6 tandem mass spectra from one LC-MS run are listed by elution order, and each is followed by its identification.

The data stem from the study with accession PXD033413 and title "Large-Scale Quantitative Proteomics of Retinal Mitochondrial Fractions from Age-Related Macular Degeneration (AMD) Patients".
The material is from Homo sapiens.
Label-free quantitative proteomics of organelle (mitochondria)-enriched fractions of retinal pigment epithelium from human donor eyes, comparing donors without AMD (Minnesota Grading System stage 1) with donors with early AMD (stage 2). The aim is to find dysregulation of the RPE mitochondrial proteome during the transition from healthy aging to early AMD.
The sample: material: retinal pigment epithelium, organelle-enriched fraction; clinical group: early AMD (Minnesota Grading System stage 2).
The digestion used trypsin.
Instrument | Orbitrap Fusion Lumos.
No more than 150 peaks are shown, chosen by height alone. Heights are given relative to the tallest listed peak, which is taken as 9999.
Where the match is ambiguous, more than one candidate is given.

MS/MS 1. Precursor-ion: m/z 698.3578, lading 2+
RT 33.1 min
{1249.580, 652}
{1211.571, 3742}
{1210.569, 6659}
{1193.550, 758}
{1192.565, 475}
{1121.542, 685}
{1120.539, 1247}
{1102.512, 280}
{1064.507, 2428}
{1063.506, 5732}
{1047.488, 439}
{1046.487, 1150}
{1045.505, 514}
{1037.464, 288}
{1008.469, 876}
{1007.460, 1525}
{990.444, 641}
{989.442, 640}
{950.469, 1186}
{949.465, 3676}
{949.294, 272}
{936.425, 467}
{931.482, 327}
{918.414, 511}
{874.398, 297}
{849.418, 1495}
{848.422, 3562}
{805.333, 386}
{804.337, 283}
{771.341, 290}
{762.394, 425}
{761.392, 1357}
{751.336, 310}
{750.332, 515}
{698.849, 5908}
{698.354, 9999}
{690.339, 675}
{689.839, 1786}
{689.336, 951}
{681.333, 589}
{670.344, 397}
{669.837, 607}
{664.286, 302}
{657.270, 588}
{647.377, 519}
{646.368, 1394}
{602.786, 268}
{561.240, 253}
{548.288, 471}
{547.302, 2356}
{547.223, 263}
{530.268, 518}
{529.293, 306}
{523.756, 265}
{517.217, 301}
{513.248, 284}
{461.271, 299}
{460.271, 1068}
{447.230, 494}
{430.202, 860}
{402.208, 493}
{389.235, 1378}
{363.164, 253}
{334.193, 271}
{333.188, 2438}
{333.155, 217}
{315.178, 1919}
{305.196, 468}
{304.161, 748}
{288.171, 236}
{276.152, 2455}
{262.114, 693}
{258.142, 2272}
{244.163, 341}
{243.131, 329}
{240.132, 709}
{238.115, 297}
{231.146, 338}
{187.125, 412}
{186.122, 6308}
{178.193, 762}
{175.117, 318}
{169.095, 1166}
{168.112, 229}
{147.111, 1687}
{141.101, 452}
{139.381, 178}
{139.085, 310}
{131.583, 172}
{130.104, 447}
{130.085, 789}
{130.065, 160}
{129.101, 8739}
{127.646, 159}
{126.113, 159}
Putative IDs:
1. GKFNTSDVSAIEK (almost certain, 99%)
Identified fragments:
- y(1)-18, 129.10
- y(1)-17, 130.09
- y(1)-18 isotope, 130.10
- y(1), 147.11
- b(2)-18, 168.11
- b(2)-17, 169.10
- b(2), 186.12
- b(2) isotope, 187.13
- internal IE, 243.13
- y(2)-18, 258.14
- internal FN, 262.11
- y(2), 276.15
- a(3), 305.20
- b(3)-18, 315.18
- b(3), 333.19
- b(3) isotope, 334.19
- internal FNT, 363.16
- y(3), 389.24
- b(4)-17, 430.20
- b(4), 447.23
- y(4), 460.27
- y(4) isotope, 461.27
- y(5)-18, 529.29
- b(5)-18, 530.27
- y(5), 547.30
- y(6), 646.37
- y(6) isotope, 647.38
- y(12)^2+, 669.84
- y(12)^2+ isotope, 670.34
- precursor-18^2+, 689.34
- precursor-17^2+, 689.84
- precursor-17^2+ isotope, 690.34
- precursor^2+, 698.35
- precursor^2+ isotope, 698.85
- b(7), 750.33
- b(7) isotope, 751.34
- y(7), 761.39
- y(7) isotope, 762.39
- y(8), 848.42
- y(8) isotope, 849.42
- b(9)-18, 918.41
- b(9), 936.43
- y(9), 949.47
- y(9) isotope, 950.47
- b(10)-17, 990.44
- b(10), 1007.46
- b(10) isotope, 1008.47
- y(10)-18, 1045.51
- y(10)-17, 1046.49
- y(10)-17 isotope, 1047.49
- y(10), 1063.51
- y(10) isotope, 1064.51
- b(11), 1120.54
- b(11) isotope, 1121.54
- y(11)-18, 1192.57
- y(11)-17, 1193.55
- y(11), 1210.57
- y(11) isotope, 1211.57
- b(12), 1249.58

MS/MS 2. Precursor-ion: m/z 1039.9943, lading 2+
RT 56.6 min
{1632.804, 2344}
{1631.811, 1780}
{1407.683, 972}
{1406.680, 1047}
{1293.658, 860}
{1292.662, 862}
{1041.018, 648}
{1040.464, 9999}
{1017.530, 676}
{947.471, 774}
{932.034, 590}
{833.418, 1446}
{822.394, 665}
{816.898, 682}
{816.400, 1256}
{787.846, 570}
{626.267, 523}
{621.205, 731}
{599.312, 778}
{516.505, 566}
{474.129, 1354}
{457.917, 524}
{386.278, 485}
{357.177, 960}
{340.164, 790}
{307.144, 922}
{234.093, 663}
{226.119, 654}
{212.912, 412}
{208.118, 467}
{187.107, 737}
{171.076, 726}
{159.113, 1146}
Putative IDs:
1. SVC[Carbamidomethyl]TPQNSTSALSFHDLSK (highly likely, 90%)
Identified fragments:
- a(2), 159.11
- b(2), 187.11
- y(5), 599.31
- y(15)^2+, 816.40
- y(15)^2+ isotope, 816.90
- y(7), 833.42
- y(9), 1017.53
- y(12), 1292.66
- y(12) isotope, 1293.66
- y(13), 1406.68
- y(13) isotope, 1407.68
- y(15), 1631.81
- y(15) isotope, 1632.80

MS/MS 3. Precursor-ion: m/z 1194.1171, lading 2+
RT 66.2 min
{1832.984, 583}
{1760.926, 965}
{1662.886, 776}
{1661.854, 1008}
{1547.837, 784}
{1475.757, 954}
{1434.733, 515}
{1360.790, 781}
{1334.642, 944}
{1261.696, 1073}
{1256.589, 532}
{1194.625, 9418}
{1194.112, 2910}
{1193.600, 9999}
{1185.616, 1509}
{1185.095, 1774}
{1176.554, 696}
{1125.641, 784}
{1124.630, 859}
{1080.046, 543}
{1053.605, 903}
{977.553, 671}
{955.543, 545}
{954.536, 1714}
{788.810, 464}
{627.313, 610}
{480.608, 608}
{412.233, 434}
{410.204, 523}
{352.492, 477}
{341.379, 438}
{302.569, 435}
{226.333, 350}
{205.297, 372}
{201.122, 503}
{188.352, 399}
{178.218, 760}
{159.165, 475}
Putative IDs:
1. EVAQQAVDADVHAVGISTLAAGHK (highly likely, 90%)
Identified fragments:
- a(2), 201.12
- b(4)-18, 410.20
- y(4), 412.23
- b(6), 627.31
- y(10), 954.54
- y(10) isotope, 955.54
- y(11), 1053.61
- y(22)^2+, 1080.05
- y(12), 1124.63
- y(12) isotope, 1125.64
- precursor-18^2+, 1185.10
- precursor-17^2+, 1185.62
- precursor^2+, 1194.11
- y(13), 1261.70
- b(13), 1334.64
- y(14), 1360.79
- y(17), 1661.85
- y(18), 1760.93

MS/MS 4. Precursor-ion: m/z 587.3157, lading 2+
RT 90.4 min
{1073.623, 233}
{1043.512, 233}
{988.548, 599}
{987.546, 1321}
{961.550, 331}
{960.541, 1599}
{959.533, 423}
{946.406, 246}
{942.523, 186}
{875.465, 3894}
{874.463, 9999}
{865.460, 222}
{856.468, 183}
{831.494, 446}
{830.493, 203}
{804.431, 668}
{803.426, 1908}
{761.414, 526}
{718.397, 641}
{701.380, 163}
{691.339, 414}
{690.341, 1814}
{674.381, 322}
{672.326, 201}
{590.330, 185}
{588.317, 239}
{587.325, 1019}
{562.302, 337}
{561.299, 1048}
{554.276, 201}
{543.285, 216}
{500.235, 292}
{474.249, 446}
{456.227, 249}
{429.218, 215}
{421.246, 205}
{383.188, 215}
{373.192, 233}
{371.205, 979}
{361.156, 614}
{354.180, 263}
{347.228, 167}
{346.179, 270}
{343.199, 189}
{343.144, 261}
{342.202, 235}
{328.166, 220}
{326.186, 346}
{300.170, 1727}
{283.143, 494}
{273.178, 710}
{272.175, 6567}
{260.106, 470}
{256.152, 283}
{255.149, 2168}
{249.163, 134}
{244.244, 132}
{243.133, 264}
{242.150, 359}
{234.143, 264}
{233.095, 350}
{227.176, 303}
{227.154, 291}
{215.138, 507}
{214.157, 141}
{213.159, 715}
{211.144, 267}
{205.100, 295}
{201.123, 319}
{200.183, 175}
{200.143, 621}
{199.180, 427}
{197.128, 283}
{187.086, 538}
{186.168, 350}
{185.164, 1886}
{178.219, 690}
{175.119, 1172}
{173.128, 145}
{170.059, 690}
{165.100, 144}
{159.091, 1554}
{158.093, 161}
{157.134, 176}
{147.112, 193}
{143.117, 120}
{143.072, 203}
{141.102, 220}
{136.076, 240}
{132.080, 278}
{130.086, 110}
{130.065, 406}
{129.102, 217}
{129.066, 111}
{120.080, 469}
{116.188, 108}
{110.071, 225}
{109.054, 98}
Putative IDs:
1. WIAIESLADR (almost certain, 99%)
Identified fragments:
- y(1)-17, 158.09
- immonium W, 159.09
- internal SL-28, 173.13
- y(1), 175.12
- internal SL, 201.12
- internal IE-28, 215.14
- internal IE, 243.13
- a(2), 272.18
- a(2) isotope, 273.18
- b(2), 300.17
- b(3), 371.21
- y(8)-17^2+, 429.22
- y(5)-18, 543.29
- y(5), 561.30
- y(5) isotope, 562.30
- y(6)-18, 672.33
- y(6), 690.34
- y(6) isotope, 691.34
- y(7), 803.43
- y(7) isotope, 804.43
- y(8), 874.46
- y(8) isotope, 875.47
- y(9), 987.55
- y(9) isotope, 988.55

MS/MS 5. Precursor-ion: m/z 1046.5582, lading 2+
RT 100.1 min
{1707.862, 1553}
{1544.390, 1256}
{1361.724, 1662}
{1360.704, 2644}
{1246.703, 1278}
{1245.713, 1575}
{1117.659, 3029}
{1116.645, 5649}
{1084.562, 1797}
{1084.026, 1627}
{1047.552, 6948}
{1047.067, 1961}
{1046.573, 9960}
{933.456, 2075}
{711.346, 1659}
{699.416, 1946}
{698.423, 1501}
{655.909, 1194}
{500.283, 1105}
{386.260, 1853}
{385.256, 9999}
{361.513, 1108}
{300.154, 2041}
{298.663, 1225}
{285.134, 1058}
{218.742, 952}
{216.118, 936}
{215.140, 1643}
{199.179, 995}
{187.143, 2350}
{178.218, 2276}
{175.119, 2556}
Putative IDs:
1. TLISGM[Oxidation]IDEPHAIVVDPLR (highly likely, 90%)
Identified fragments:
- y(1), 175.12
- a(2), 187.14
- b(2), 215.14
- y(3), 385.26
- y(3) isotope, 386.26
- y(4), 500.28
- y(6), 698.42
- y(10), 1116.65
- y(11), 1245.71
- y(12), 1360.70
- b(16), 1707.86

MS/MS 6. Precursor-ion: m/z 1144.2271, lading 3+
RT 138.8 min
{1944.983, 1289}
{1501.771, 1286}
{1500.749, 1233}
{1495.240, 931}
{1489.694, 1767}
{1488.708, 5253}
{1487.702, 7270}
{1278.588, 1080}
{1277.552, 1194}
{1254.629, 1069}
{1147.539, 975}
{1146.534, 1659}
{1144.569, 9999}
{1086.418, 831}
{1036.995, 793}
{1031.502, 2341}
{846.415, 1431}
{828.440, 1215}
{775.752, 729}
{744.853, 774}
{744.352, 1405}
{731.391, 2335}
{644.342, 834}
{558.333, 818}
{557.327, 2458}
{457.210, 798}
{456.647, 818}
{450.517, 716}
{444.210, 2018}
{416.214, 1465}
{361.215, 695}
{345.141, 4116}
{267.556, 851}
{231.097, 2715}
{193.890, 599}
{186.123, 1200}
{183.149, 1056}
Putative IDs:
1. TENVFVDEPLIHATTYIPLMDNADSSPVVDK (highly likely, 90%)
Identified fragments:
- b(2), 231.10
- b(3), 345.14
- y(3), 361.22
- a(4), 416.21
- b(4), 444.21
- internal PLMD, 457.21
- y(5), 557.33
- y(5) isotope, 558.33
- y(7), 731.39
- y(14)^2+, 744.35
- y(14)^2+ isotope, 744.85
- y(8), 846.42
- y(10), 1031.50
- y(11), 1146.53
- y(11) isotope, 1147.54
- y(12), 1277.55
- y(14), 1487.70
- y(14) isotope, 1488.71